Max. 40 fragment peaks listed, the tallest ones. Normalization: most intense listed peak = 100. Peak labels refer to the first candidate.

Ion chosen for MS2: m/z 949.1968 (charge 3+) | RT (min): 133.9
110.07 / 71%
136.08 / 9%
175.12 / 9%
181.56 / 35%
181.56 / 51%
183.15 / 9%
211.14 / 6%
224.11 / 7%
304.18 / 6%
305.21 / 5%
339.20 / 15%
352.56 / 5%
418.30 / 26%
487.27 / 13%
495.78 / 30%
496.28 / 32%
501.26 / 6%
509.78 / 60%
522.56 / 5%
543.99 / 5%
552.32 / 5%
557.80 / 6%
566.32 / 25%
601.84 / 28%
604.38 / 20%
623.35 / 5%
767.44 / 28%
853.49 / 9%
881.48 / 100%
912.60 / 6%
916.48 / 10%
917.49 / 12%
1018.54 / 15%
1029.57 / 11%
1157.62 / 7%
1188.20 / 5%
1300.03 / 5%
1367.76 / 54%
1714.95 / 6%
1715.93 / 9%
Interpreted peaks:
* 110.07 = immonium H
* 136.08 = immonium Y
* 175.12 = y1+
* 183.15 = internal IP-CO
* 211.14 = internal IP
* 305.21 = whole tag
* 339.20 = internal PIQ
* 418.30 = b1+
* 501.26 = b5-NH3++
* 509.78 = b5++
* 557.80 = b6-NH3++
* 566.32 = b6++
* 601.84 = b7++
* 604.38 = b2+
* 623.35 = internal PIQIGN
* 767.44 = b3+
* 853.49 = a4+
* 881.48 = b4+
* 916.48 = y8+
* 1018.54 = b5+
* 1029.57 = y9+
* 1157.62 = y10+
* 1367.76 = y12+
* 1714.95 = y15+
Matches:
#1 (tmtpro)-LWYNHIAYIPIQIGNLTNLER 99%
Modifications: a TMTpro tag on the N-terminus; Elemental formula: C127[13C]7H206N32[15N]2O34; Precursor mass error: +2.6 ppm; Intensity explained: 70%; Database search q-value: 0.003; From protein: Volume-regulated anion channel subunit LRRC8A (LRRC8A, Q8IWT6); Residues: 646-666; Species: Homo sapiens; Precursor neutral mass: 2844.569 Da

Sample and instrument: The sample derives from Homo sapiens. Sample conditions: strain: HEK293T; material: cell lysate; extract: DBIA-labelled cysteine peptides, streptavidin enrichment. Digestion was done with trypsin. Instrument used: Orbitrap Eclipse. Fragmentation used: HCD.